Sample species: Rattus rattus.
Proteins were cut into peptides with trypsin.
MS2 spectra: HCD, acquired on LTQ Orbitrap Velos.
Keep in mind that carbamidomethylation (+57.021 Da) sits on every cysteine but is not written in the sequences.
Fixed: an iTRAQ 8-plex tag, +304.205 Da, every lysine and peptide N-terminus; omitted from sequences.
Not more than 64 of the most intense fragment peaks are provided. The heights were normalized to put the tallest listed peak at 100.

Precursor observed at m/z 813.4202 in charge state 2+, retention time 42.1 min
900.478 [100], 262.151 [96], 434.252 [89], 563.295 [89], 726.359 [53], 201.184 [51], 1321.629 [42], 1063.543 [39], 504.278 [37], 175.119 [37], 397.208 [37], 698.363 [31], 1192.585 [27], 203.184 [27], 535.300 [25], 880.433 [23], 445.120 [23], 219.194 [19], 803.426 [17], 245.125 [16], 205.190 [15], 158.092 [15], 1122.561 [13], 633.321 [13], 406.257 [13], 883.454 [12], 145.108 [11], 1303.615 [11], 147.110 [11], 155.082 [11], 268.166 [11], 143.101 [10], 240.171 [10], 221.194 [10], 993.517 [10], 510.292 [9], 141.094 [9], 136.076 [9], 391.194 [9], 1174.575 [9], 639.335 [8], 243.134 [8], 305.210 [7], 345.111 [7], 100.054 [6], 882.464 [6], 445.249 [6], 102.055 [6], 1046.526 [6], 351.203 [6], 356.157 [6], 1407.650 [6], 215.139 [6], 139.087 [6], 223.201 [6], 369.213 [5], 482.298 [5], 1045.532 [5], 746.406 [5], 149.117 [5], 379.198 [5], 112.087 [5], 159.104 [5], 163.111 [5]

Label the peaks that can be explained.
175.119 y1, 262.151 y2, 391.194 y3, 504.278 y4, 633.321 y5, 746.406 y6, 803.426 y7, 900.478 y8, 1063.543 y9, 1192.585 y10, 434.252 b1, 563.295 b2, 726.359 b3, 880.433 b5, 993.517 b6, 1122.561 b7, 158.092 y1-NH3, 245.125 y2-NH3, 882.464 y8-H2O, 883.454 y8-NH3, 1045.532 y9-H2O, 1174.575 y10-H2O, 406.257 a1, 535.300 a2, 698.363 a3, 155.082 int(PG), 215.139 int(IE-CO), 243.134 int(IE), 268.166 int(PGI), 397.208 int(PGIE), 510.292 int(PGIEI), 639.335 int(PGIEIE), 102.055 imm(E), 112.087 imm(R-NH3), 136.076 imm(Y), 305.210 tag ion, 1046.526 y9-H2O iso1

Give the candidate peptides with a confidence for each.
{"EEYPGIEIESR": "99%"}